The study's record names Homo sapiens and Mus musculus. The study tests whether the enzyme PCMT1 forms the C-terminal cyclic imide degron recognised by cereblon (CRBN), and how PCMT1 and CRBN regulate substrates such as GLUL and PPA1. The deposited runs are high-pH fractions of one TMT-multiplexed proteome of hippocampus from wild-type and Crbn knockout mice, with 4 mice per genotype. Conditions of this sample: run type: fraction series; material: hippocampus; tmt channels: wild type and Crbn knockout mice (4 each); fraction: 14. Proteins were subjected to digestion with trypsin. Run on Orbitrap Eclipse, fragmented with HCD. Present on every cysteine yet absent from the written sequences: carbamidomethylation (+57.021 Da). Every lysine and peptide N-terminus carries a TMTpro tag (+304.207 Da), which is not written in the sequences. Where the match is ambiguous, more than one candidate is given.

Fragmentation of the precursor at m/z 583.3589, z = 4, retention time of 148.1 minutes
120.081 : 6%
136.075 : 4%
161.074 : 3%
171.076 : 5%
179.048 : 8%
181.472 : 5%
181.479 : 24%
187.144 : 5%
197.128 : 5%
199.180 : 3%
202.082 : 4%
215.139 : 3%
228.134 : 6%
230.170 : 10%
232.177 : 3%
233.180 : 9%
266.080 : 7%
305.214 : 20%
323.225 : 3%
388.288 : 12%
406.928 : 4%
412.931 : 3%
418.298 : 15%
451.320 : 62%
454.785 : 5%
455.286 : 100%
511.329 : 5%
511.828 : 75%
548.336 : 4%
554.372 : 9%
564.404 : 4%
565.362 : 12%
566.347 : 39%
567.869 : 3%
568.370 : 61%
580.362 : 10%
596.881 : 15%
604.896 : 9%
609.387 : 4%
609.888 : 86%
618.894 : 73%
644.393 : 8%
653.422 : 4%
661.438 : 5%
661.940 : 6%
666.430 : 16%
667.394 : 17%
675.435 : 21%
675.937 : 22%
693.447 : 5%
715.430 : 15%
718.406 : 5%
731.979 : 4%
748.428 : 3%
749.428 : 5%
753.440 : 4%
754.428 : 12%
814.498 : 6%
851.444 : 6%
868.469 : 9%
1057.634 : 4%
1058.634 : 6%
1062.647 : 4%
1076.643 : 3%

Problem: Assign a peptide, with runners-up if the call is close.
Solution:
#1 KGDILTLLNSTN[+0.9840]K, 98%

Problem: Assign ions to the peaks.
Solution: {"455.29": "b3++", "609.89": "b6-H2O++", "511.83": "b4++", "618.89": "b6++", "451.32": "y1", "568.37": "b5++", "566.35": "y2", "675.94": "b7++ M+1", "675.44": "b7++", "305.21": "intact tag", "667.39": "y3", "666.43": "b7-H2O++", "754.43": "y4", "868.47": "y5", "228.13": "internal LN", "851.44": "y5-NH3", "197.13": "internal LT-H2O", "187.14": "internal LT-CO", "202.08": "internal NS", "731.98": "b8++", "548.34": "y2-H2O", "215.14": "internal LT"}

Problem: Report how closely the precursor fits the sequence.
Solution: The theoretical value, m/z 583.3582, yields a relative error of +1.1 ppm.

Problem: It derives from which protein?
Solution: Spectrin alpha chain, non-erythrocytic 1 (SPTAN1, Q13813, Homo sapiens), residues 990 to 1002; it is shared, with other genes numbering 1.